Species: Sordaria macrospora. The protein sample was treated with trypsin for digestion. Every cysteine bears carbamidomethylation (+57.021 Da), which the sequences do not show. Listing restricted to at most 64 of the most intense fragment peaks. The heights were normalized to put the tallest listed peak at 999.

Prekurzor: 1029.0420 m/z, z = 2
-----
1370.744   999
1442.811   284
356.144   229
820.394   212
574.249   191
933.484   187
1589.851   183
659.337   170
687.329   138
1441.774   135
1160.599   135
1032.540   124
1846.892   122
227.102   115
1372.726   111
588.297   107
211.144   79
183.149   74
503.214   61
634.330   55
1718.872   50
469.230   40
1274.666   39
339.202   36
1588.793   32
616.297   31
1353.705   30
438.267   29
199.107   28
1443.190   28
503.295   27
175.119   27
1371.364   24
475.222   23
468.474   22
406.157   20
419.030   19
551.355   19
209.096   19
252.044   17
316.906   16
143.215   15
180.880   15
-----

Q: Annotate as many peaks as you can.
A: y12 at 1370.744 | PEE internal at 356.144 | y7 at 820.394 | PEEFA internal at 574.249 | y8 at 933.484 | a6 at 659.337 | b6 at 687.329 | y13 at 1441.774 | y10 at 1160.599 | y9 at 1032.540 | PE internal at 227.102 | a5 at 588.297 | b2 at 211.144 | a2 at 183.149 | PEEF internal at 503.214 | y5 at 634.330 | b4 at 469.230 | PLQ internal at 339.202 | b5 at 616.297 | y12-NH3 at 1353.705 | PLQV internal at 438.267 | PE-CO internal at 199.107 | y4 at 503.295 | y1 at 175.119 | EMTL internal at 475.222 | EEF internal at 406.157 | PLQVL internal at 551.355

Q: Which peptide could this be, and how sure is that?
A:
#1 LPEEFAPLQVLGEMTLNR	0.99

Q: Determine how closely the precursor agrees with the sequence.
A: Calculation gives m/z 1029.0404, hence an error of +1.5 ppm.

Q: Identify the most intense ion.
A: The m/z 1370.744 peak is y12, meaning the last 12 residues (PLQVLGEMTLNR), charge 1+.

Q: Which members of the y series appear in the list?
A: y1, y4, y5, y7, y8, y9, y10, y12 and y13.